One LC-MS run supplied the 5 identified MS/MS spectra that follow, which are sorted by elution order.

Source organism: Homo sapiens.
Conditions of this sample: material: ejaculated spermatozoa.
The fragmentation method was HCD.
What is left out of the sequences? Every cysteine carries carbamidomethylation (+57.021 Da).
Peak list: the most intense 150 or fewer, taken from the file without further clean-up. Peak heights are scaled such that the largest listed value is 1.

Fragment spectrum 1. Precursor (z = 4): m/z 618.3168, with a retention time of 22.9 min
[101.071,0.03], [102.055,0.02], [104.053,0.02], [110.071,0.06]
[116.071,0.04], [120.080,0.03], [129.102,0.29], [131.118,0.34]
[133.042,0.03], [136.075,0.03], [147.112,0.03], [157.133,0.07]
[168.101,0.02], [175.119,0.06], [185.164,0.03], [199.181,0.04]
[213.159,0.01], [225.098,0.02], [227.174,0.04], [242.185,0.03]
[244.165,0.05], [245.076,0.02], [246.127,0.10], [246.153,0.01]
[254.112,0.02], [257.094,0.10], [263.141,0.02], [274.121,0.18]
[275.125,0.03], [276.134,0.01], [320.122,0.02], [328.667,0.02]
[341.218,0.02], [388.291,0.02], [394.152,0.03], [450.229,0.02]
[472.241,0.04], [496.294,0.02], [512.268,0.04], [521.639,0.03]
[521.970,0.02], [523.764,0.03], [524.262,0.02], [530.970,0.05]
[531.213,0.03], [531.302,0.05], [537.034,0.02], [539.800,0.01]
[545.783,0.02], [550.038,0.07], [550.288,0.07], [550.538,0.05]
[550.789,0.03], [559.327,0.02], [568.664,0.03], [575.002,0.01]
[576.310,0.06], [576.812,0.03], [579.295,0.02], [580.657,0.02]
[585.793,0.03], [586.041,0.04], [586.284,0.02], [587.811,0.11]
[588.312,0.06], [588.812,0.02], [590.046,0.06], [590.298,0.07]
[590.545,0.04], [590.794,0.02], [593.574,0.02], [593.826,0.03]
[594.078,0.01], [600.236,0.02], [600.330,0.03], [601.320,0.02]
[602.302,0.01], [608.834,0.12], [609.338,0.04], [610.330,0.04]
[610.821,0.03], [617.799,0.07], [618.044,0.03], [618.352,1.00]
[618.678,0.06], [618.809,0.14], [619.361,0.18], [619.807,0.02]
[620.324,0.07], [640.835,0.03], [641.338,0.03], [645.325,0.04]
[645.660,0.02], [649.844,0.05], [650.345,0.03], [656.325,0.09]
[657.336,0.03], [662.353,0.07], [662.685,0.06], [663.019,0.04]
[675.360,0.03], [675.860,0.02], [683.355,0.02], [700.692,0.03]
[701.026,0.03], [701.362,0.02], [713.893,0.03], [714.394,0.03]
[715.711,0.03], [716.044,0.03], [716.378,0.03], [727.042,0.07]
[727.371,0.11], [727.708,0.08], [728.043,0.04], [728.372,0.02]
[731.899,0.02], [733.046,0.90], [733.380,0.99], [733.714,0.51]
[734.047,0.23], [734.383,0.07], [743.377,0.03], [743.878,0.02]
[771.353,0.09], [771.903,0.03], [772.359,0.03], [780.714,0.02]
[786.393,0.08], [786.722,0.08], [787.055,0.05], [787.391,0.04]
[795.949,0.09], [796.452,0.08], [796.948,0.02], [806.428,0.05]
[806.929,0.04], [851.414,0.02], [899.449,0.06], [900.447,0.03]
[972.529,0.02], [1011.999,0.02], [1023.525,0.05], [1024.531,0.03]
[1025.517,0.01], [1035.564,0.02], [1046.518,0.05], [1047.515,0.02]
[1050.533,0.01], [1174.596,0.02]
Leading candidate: LCPDNTRKPVDKFKDCHLAR (99%)
Modified residues: only the fixed ones | Elemental formula: C105H172N34O31S2 | Calculated mass: 2469.2369 Da
Annotation:
mz,ion
175.119,y1
246.153,y2
496.294,y4
656.325,y5
328.667,y5++
771.353,y6
899.449,y7
450.229,y7++
1046.518,y8
523.764,y8++
1174.596,y9
587.811,y9++
645.325,y10++
743.377,y12++
662.353,y16+++
1050.533,y17++
700.692,y17+++
733.046,y18+++
550.038,y18++++
590.046,y19++++
274.121,b2
600.236,b5
786.393,b13++
579.295,y9-NH3++
246.127,a2
110.071,immonium H
120.080,immonium F
133.042,immonium C(cam)
275.125,b2 iso1
524.262,y8++ iso1
550.288,y18++++ iso1
550.538,y18++++ iso2
550.789,y18++++ iso3
588.312,y9++ iso1
588.812,y9++ iso2
590.298,y19++++ iso1
590.545,y19++++ iso2
590.794,y19++++ iso3
662.685,y16+++ iso1
663.019,y16+++ iso2
701.026,y17+++ iso1
701.362,y17+++ iso2
733.380,y18+++ iso1
733.714,y18+++ iso2
734.047,y18+++ iso3
743.878,y12++ iso1
772.359,y6 iso1
900.447,y7 iso1
1047.515,y8 iso1

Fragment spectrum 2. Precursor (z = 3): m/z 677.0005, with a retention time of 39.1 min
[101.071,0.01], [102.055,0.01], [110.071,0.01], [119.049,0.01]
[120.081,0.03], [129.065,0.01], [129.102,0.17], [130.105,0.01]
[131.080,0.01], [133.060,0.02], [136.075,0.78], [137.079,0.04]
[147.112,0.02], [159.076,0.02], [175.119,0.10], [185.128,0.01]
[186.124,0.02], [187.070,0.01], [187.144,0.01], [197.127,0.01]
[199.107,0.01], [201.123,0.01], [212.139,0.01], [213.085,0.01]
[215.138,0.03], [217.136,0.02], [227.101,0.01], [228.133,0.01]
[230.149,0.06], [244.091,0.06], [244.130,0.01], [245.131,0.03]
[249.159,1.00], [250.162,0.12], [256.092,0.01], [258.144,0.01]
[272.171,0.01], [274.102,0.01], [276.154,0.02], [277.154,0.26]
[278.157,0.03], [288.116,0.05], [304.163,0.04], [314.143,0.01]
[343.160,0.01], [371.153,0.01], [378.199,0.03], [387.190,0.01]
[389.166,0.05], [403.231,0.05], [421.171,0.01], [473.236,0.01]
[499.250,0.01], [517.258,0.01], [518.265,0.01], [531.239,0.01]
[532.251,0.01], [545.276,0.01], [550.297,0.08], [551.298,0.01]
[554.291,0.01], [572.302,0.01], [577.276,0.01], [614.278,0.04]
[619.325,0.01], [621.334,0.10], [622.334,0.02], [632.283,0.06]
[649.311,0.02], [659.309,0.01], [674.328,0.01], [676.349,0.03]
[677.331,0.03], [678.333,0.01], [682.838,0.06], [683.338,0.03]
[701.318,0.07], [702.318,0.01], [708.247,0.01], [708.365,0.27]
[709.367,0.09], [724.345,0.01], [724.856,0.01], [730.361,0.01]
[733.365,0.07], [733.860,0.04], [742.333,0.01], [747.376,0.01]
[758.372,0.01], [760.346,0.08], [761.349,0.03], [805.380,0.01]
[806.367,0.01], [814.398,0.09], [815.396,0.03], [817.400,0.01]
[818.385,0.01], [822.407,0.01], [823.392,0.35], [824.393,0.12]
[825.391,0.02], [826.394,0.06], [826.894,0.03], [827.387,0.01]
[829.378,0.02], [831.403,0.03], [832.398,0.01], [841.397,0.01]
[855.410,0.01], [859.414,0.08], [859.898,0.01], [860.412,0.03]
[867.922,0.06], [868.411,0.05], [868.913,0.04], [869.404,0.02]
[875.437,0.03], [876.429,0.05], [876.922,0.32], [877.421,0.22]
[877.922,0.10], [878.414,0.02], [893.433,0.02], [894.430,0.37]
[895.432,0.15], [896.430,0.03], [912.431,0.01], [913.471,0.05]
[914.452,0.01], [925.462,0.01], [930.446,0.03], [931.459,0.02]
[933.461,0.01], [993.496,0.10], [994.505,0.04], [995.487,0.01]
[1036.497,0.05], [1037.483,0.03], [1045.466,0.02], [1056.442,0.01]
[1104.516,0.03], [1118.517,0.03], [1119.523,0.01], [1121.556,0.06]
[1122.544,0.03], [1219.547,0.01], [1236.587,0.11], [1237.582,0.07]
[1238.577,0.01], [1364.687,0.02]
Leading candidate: YITGETKDQVAN[Deamidated]SAFVER (99%)
Modified residues: deamidation on N12 | Elemental formula: C88H137N23O32 | Calculated mass: 2027.9800 Da
Annotation:
mz,ion
175.119,y1
304.163,y2
403.231,y3
550.297,y4
621.334,y5
708.365,y6
823.392,y7
894.430,y8
993.496,y9
1121.556,y10
1236.587,y11
1364.687,y12
682.838,y12++
733.365,y13++
826.394,y15++
876.922,y16++
933.461,y17++
277.154,b2
378.199,b3
1036.497,b9
805.380,y7-H2O
806.367,y7-NH3
1219.547,y11-NH3
674.328,y12-NH3++
724.856,y13-NH3++
817.400,y15-H2O++
867.922,y16-H2O++
868.411,y16-NH3++
249.159,a2
131.080,TG-CO internal
159.076,TG internal
187.070,GE internal
187.144,IT-CO internal
197.127,IT-H2O internal
212.139,TK-H2O internal
215.138,IT internal
228.133,QV internal
230.149,TK internal
244.091,DQ internal
244.130,KD internal
256.092,AN[Deamidated]S-H2O internal
274.102,AN[Deamidated]S internal
288.116,TGE internal
343.160,DQV internal
389.166,TGET internal
421.171,N[Deamidated]SAF internal
473.236,TKDQ internal
101.071,immonium Q
102.055,immonium E
120.081,immonium F
136.075,immonium Y
137.079,immonium Y iso1
250.162,a2 iso1
278.157,b2 iso1
551.298,y4 iso1
622.334,y5 iso1
683.338,y12++ iso1
709.367,y6 iso1
733.860,y13++ iso1
824.393,y7 iso1
825.391,y7 iso2
826.894,y15++ iso1
868.913,y16-NH3++ iso1
877.421,y16++ iso1
877.922,y16++ iso2
895.432,y8 iso1
896.430,y8 iso2
994.505,y9 iso1
1237.582,y11 iso1
1238.577,y11 iso2

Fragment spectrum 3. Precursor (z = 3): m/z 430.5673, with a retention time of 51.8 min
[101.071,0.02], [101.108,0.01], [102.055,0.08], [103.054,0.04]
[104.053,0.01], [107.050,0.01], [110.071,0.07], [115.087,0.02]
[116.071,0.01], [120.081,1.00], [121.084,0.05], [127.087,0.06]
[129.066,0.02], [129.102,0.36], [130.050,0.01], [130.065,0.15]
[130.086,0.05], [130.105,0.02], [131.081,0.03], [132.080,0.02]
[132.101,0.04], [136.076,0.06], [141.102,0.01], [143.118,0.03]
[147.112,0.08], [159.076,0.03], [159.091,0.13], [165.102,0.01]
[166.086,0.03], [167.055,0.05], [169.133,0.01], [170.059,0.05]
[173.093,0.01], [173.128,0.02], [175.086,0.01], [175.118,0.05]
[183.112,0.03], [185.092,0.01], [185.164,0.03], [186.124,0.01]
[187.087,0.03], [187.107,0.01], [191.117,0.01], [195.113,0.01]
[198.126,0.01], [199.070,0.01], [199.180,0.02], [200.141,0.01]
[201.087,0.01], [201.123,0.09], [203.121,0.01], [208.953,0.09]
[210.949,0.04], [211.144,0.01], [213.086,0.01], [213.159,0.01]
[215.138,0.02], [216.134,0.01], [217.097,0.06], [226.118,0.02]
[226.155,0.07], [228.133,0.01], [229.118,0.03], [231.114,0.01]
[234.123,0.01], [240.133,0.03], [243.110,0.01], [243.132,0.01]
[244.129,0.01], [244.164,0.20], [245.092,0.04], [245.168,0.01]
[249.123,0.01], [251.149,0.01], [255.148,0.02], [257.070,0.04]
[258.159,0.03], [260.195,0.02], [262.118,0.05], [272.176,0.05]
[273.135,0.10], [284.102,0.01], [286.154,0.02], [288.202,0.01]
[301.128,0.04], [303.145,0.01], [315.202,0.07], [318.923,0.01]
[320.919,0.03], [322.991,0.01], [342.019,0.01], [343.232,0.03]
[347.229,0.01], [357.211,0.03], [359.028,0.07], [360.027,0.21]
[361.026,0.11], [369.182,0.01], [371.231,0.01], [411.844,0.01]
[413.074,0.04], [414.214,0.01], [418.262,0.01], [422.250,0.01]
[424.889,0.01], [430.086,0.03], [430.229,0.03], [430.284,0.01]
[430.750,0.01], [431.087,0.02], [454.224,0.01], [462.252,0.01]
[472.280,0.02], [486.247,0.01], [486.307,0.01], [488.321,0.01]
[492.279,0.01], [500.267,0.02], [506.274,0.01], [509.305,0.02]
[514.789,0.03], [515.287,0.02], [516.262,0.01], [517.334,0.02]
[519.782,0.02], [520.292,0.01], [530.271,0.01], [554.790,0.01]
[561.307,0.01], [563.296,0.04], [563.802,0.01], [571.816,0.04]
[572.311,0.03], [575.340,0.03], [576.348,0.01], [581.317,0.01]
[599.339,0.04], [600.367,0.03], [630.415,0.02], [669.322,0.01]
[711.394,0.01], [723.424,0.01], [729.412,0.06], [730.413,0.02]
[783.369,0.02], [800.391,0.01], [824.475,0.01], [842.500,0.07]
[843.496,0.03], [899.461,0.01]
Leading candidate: FNWLEKEVPK (99%)
Modified residues: none | Elemental formula: C62H92N14O16 | Calculated mass: 1288.6816 Da
Annotation:
mz,ion
147.112,y1
244.164,y2
343.232,y3
472.280,y4
600.367,y5
729.412,y6
842.500,y7
514.789,y8++
571.816,y9++
262.118,b2
129.102,y1-H2O
130.086,y1-NH3
226.155,y2-H2O
711.394,y6-H2O
824.475,y7-H2O
506.274,y8-NH3++
245.092,b2-NH3
563.296,b9-H2O++
234.123,a2
424.889,parent-NH3+++
357.211,KEV internal
414.214,NWL internal
500.267,LEKE internal
101.108,immonium K
102.055,immonium E
120.081,immonium F
159.091,immonium W
121.084,immonium F iso1
245.168,y2 iso1
515.287,y8++ iso1
563.802,b9-H2O++ iso1
730.413,y6 iso1
843.496,y7 iso1

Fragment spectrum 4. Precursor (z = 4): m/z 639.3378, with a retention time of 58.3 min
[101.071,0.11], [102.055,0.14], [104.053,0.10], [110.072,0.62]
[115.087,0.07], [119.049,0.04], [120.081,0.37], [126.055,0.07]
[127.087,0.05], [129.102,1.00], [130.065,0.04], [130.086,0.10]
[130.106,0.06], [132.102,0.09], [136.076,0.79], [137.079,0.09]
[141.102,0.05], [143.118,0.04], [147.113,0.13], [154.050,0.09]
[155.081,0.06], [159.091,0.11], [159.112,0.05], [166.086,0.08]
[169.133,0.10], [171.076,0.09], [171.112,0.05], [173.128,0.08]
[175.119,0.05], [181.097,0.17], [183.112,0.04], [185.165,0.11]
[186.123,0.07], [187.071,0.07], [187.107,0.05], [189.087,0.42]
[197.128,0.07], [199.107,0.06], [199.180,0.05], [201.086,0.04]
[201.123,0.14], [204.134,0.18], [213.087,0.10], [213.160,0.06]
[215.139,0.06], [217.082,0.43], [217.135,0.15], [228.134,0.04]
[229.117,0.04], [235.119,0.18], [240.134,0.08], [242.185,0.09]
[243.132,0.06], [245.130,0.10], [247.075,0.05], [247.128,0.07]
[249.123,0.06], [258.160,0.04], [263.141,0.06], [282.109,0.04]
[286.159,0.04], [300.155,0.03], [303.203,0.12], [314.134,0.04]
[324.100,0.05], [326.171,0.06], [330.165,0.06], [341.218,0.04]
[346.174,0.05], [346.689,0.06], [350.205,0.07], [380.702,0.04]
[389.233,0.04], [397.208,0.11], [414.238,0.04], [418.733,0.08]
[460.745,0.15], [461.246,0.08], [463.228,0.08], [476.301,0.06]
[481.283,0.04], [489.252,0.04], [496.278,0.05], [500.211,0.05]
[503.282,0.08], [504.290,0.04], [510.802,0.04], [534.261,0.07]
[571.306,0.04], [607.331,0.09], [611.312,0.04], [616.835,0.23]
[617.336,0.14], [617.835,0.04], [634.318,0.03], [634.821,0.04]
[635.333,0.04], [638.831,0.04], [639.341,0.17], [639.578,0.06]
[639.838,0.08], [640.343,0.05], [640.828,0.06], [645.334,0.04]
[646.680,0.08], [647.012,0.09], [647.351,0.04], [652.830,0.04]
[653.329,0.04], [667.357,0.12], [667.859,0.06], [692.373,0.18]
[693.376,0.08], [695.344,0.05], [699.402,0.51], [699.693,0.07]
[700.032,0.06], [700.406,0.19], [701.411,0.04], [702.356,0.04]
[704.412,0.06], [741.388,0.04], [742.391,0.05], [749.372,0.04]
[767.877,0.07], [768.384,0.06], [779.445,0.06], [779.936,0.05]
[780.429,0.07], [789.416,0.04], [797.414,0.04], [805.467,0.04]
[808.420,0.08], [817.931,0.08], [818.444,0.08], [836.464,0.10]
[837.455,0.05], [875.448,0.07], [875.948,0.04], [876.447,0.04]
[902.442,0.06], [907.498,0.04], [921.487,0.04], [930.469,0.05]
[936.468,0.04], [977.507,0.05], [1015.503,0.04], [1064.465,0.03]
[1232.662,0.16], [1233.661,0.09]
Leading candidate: SELKPHIN[Deamidated]GPFTPDLAHPVAEVGK (99%)
Modified residues: deamidation on N8 | Elemental formula: C116H180N30O35 | Calculated mass: 2553.3227 Da
Annotation:
mz,ion
147.113,y1
204.134,y2
303.203,y3
503.282,y5
699.402,y7
350.205,y7++
836.464,y8
418.733,y8++
907.498,y9
1232.662,y12
616.835,y12++
667.357,y13++
789.416,y15++
817.931,y16++
875.448,y17++
699.693,y20+++
742.391,y21+++
217.082,b2
330.165,b3
692.373,b6
346.689,b6++
460.745,b8++
977.507,b9
489.252,b9++
611.312,b11++
767.877,b14++
129.102,y1-H2O
130.086,y1-NH3
186.123,y2-H2O
187.107,y2-NH3
414.238,y4-H2O
818.444,y8-H2O
652.830,b12-H2O++
189.087,a2
639.341,parent++++
127.087,GP-CO internal
143.118,VA-CO internal
155.081,GP internal
169.133,PV-CO internal
171.112,VA internal
181.097,TP-H2O internal
197.128,PV internal
199.107,TP internal
201.086,AE internal
201.123,IN[Deamidated]-CO internal
213.087,PD internal
215.139,EL-CO internal
217.135,PF-CO internal
229.117,IN[Deamidated] internal
235.119,PH internal
242.185,LK internal
243.132,EL internal
245.130,PF internal
249.123,FT internal
300.155,DLA internal
314.134,TPD internal
326.171,PDL internal
346.174,PFT internal
397.208,PDLA internal
463.228,PHIN[Deamidated] internal
476.301,LKPH internal
496.278,PVAEV internal
102.055,immonium E
110.072,immonium H
120.081,immonium F
130.106,y1-H2O iso1
461.246,b8++ iso1
504.290,y5 iso1
617.336,y12++ iso1
617.835,y12++ iso2
653.329,b12-H2O++ iso1
667.859,y13++ iso1
693.376,b6 iso1
700.032,y20+++ iso1
700.406,y7 iso1
701.411,y7 iso2
768.384,b14++ iso1
875.948,y17++ iso1
876.447,y17++ iso2
1233.661,y12 iso1

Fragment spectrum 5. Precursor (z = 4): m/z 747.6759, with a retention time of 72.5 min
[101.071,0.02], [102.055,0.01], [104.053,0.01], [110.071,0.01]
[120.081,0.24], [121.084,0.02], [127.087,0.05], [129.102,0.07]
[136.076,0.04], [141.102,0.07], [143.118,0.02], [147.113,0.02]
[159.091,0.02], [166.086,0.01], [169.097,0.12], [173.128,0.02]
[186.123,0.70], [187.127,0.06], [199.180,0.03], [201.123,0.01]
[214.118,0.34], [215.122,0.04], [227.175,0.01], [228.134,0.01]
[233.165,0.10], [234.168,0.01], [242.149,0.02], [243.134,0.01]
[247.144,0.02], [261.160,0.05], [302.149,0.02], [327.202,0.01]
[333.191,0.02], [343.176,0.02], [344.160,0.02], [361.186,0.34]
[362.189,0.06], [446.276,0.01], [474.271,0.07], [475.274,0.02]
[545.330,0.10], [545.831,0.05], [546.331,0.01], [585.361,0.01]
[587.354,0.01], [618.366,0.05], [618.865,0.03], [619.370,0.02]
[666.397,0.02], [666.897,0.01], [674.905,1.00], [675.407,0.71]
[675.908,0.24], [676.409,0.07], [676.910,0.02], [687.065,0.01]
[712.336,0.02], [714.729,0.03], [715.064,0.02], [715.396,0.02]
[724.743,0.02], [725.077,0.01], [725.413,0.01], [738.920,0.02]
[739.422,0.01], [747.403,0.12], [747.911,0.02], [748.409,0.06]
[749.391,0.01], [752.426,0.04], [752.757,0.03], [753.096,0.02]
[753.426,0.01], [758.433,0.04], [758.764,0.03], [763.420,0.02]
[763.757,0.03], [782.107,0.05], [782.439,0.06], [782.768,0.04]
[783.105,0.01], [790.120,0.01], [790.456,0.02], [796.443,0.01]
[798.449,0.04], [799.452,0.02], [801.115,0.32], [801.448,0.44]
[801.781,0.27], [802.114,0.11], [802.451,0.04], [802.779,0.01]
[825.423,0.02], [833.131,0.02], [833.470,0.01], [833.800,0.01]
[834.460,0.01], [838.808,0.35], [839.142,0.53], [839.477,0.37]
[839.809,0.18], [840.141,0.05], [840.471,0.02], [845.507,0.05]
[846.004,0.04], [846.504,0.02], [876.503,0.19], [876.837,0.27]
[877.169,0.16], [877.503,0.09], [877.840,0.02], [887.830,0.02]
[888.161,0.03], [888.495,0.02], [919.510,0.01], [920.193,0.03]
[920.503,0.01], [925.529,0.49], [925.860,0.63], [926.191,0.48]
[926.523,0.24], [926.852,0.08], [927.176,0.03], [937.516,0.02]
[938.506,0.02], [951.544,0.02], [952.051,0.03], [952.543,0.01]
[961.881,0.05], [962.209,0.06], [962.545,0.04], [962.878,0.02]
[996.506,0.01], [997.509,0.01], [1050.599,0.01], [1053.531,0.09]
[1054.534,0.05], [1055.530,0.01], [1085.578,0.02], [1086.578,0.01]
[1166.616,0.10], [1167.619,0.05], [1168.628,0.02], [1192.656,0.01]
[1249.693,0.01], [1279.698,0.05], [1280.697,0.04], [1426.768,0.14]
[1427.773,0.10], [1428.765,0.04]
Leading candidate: NVFIIGATNRPDIIDPAILRPGRLDQL (90%)
Modified residues: none | Elemental formula: C134H223N39O38 | Calculated mass: 2986.6716 Da
Annotation:
mz,ion
798.449,y7
674.905,y12++
845.507,y15++
951.544,y17++
724.743,y19+++
758.433,y20+++
801.115,y22+++
838.808,y23+++
876.503,y24+++
925.529,y25+++
214.118,b2
361.186,b3
474.271,b4
587.354,b5
782.107,b22+++
242.149,y2-H2O
243.134,y2-NH3
937.516,y8-NH3
1050.599,y9-NH3
666.397,y12-NH3++
1192.656,y22-NH3++
343.176,b3-H2O
344.160,b3-NH3
186.123,a2
333.191,a3
446.276,a4
141.102,PA-CO internal
169.097,PA internal
199.180,II-CO internal
227.175,II internal
233.165,FI-CO internal
247.144,VF internal
261.160,FI internal
101.071,immonium Q
120.081,immonium F
121.084,immonium F iso1
187.127,a2 iso1
215.122,b2 iso1
234.168,FI-CO internal iso1
362.189,b3 iso1
475.274,b4 iso1
666.897,y12-NH3++ iso1
675.407,y12++ iso1
675.908,y12++ iso2
676.409,y12++ iso3
725.077,y19+++ iso1
725.413,y19+++ iso2
758.764,y20+++ iso1
782.439,b22+++ iso1
782.768,b22+++ iso2
783.105,b22+++ iso3
799.452,y7 iso1
801.448,y22+++ iso1
801.781,y22+++ iso2
802.114,y22+++ iso3
839.142,y23+++ iso1
839.477,y23+++ iso2
839.809,y23+++ iso3
846.004,y15++ iso1
846.504,y15++ iso2
876.837,y24+++ iso1
877.169,y24+++ iso2
877.503,y24+++ iso3
925.860,y25+++ iso1
926.191,y25+++ iso2
926.523,y25+++ iso3
952.051,y17++ iso1